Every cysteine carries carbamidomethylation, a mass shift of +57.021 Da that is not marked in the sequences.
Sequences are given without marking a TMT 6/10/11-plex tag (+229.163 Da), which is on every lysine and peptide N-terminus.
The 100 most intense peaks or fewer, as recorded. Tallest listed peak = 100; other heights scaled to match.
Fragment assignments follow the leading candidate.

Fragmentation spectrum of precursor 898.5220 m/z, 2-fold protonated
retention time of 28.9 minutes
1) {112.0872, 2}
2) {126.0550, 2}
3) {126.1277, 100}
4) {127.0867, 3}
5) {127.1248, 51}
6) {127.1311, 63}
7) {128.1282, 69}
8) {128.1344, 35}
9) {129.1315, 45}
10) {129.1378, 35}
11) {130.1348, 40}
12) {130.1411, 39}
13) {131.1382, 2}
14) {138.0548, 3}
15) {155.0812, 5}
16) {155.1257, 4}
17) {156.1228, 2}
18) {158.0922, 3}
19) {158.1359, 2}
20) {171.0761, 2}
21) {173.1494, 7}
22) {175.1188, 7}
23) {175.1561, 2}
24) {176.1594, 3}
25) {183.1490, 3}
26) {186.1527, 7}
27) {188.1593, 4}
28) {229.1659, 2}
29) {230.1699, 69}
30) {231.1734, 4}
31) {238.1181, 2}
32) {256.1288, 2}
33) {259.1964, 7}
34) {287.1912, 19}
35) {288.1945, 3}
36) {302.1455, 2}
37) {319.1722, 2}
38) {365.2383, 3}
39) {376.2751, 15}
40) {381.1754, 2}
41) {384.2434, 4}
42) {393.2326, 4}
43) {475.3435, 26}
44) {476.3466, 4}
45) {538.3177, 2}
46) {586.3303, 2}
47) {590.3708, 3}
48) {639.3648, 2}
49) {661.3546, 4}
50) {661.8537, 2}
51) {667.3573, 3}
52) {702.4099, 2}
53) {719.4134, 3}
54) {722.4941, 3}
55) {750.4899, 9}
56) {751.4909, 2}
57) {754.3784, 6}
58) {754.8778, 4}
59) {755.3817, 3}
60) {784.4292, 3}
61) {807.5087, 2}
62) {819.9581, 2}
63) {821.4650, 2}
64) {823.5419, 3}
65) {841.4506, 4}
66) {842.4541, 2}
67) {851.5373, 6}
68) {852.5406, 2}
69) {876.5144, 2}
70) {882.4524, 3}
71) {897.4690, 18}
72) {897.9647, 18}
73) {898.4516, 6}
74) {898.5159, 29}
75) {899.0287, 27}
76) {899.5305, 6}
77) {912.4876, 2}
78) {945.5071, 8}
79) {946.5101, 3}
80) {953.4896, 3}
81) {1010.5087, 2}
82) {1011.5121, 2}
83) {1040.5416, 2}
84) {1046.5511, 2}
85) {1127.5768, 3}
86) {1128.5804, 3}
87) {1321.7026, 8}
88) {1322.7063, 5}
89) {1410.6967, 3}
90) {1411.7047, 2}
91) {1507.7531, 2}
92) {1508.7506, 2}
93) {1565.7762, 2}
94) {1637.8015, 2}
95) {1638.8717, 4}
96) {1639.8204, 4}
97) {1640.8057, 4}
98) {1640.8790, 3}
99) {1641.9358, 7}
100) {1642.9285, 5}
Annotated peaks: 126.1277 is reporter ion | 230.1699 is whole tag | 128.1282 is reporter ion | 127.1311 is reporter ion | 127.1248 is reporter ion | 129.1315 is reporter ion | 130.1348 is reporter ion | 130.1411 is reporter ion | 128.1344 is reporter ion | 129.1378 is reporter ion | 475.3435 is y2+ | 376.2751 is y1+ | 750.4899 is b2+ | 945.5071 is y6+ | 1321.7026 is b7+ | 851.5373 is b3+ | 1322.7063 is b7+ M+1 | 393.2326 is b1+ | 231.1734 is whole tag M+1 | 476.3466 is y2+ M+1 | 661.3546 is b7++ | 590.3708 is y3+ | 823.5419 is a3+ | 722.4941 is a2+ | 365.2383 is a1+ | 719.4134 is y4+ | 946.5101 is y6+ M+1 | 702.4099 is y8++ | 751.4909 is b2+ M+1 | 1046.5511 is y7+ | 852.5406 is b3+ M+1 | 131.1382 is reporter ion | 661.8537 is b7++ M+1
Putative IDs:
#1 YKTPEEDVK 99%
PTMs: only the fixed ones; Explained intensity: 69%; Cleavages seen: 7 of 8; Observed mass: 1795.029 Da; Order taken from the database: P4-E5
Another precursor seems to contribute: GPPGESGAAGPTGPIGSR [z=2] - 175.1188 is y1+ | 319.1722 is y3+ | 384.2434 is b2+ | 538.3177 is b4+ | 586.3303 is y6+ | 667.3573 is b5+ | 784.4292 is y8+ | 841.4506 is y9+ | 882.4524 is b8+ | 912.4876 is y10+ | 953.4896 is b9+ | 1010.5087 is b10+ | 1040.5416 is y12+ | 1127.5768 is y13+ | 1410.6967 is y16+ | 1507.7531 is y17+

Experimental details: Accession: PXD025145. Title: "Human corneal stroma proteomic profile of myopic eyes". Source organism: Homo sapiens. Recorded for this sample: run type: fraction series; material: corneal stroma tissue (surgical lenticule); clinical group: myopia; tmt channels: low myopia (3 pools) and high myopia (3 pools); fraction: fraction 5. The enzyme used for digestion was trypsin. The mass spectrometer used was Q Exactive, with HCD as the fragmentation method.